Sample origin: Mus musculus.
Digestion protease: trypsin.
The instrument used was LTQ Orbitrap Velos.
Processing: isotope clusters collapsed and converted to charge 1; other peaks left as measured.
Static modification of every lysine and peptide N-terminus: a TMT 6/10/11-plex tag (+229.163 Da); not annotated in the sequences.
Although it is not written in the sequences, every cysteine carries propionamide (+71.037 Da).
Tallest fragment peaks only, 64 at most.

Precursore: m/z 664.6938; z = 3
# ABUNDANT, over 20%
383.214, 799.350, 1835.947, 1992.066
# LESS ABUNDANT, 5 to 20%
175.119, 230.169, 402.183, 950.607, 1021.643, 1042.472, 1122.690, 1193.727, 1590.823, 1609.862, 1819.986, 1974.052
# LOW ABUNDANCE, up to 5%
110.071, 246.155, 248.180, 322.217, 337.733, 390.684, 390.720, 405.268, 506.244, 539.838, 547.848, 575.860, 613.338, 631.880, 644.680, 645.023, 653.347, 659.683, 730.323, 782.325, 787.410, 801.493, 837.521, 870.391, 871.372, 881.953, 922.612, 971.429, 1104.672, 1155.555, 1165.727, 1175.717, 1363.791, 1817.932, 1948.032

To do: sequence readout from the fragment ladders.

A precursor at m/z 664.6938 with charge 3+ means a neutral mass of 1991.060 Da.

The y-ion series, read from the C-terminus, with a start of 19.018 (water plus a proton):
y1 175.119: +156.101 = R
y2 246.155: +71.036 = A
y3 383.214: +137.059 = H
y(n) 730.323: +347.109 = a gap of unknown composition
y(n) 799.350: +69.027 = S(-18.01)
y(n) 870.391: +71.041 = A
y(n) 971.429: +101.038 = T
y(n) 1042.472: +71.043 = A
y(n) 1155.555: +113.083 = L/I
From the last y ion to the whole peptide (MH+): 836.51 = a gap of unknown composition

b ladder (N-terminus first), start = proton (1.007):
b(n) 837.521: +836.514 = a gap of unknown composition
b(n) 950.607: +113.086 = L/I
b(n) 1021.643: +71.036 = A
b(n) 1122.690: +101.047 = T
b(n) 1193.727: +71.037 = A
b(n) 1363.791: +170.064 = a gap of unknown composition
b(n) 1609.862: +246.071 = a gap, perhaps D + M
Mass difference, last b ion to MH+ minus H2O: 364.19 = a gap of unknown composition

From b 1363.791, y 730.323 and the neutral mass: 101.04 = T

Together the steps give <gap 836.514>LATAS[Dehydrated]T<gap 246.071>HAR, with each open stretch written as its mass. Leu and Ile weigh the same, so both are written L.

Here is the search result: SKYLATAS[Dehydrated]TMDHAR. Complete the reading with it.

836.514 = [TMT6plex]-SK[TMT6plex]Y (calculated 836.516)
246.071 = MD (calculated 246.067)
The whole peptide comes to 1991.066 Da, against 1991.060 measured.

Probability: 0.90
Fragment annotation: 110.071 is imm H; 175.119 is y1; 230.169 is intact tag; 246.155 is y2; 337.733 is b2 2+; 383.214 is y3; 631.880 is b8 2+; 730.323 is y6; 782.325 is y7-NH3; 799.350 is y7; 837.521 is b3; 870.391 is y8; 922.612 is a4; 950.607 is b4; 971.429 is y9; 1021.643 is b5; 1042.472 is y10; 1104.672 is b6-H2O; 1122.690 is b6; 1155.555 is y11; 1165.727 is a7; 1175.717 is b7-H2O; 1193.727 is b7; 1363.791 is b9; 1609.862 is b11; 1992.066 is precursor